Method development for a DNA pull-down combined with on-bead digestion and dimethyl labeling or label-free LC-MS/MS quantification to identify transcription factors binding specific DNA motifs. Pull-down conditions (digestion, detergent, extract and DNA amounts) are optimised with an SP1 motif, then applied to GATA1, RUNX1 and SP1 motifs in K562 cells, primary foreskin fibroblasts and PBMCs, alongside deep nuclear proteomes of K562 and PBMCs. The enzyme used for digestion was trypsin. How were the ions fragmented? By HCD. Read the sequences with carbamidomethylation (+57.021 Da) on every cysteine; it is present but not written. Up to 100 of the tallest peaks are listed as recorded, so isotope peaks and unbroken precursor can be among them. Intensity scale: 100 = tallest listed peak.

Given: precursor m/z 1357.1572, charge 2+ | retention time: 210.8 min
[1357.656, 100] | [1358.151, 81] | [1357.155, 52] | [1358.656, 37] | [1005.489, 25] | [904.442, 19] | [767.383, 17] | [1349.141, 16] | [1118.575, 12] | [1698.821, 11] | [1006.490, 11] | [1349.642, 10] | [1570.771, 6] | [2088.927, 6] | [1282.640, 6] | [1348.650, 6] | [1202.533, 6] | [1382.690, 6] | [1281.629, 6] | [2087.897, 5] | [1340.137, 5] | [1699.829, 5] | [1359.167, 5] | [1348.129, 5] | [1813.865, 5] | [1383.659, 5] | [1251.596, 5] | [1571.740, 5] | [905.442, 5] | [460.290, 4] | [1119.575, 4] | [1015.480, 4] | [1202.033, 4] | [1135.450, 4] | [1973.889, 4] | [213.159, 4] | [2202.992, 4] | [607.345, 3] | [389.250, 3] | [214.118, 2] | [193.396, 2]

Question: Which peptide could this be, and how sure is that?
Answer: VLVNSLNCDQSTTYLTHCFATLR
Chance of being right: 99%
Not ruled out: n/a

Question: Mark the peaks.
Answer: 389.250 (y3 +TLR) | 460.290 (y4 +A) | 607.345 (y5 +F) | 767.383 (y6 +C) | 904.442 (y7 +H) | 1005.489 (y8 +T) | 1118.575 (y9 +L) | 1281.629 (y10 +Y) | 1382.690 (y11 +T) | 1570.771 (y13 +ST) | 1698.821 (y14 +Q) | 1813.865 (y15 +D) | 1973.889 (y16 +C) | 2087.897 (y17 +N) | 213.159 (b2 +VL) | 1015.480 (b9) | 2088.927 (b18-H2O) | 1348.129 (precursor-H2O²⁺) | 1348.650 (precursor-NH3²⁺) | 1357.155 (precursor²⁺) | 214.118 (int. VN) | 905.442 (y7 iso1) | 1006.490 (y8 iso1) | 1119.575 (y9 iso1) | 1282.640 (y10 iso1) | 1349.141 (precursor-NH3²⁺ iso1) | 1349.642 (precursor-NH3²⁺ iso2) | 1357.656 (precursor²⁺ iso1) | 1358.151 (precursor²⁺ iso2) | 1358.656 (precursor²⁺ iso3) | 1699.829 (y14 iso1)

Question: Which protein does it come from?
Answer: Dedicator of cytokinesis protein 8 (DOCK8, Q8NF50), residues 1464 to 1486.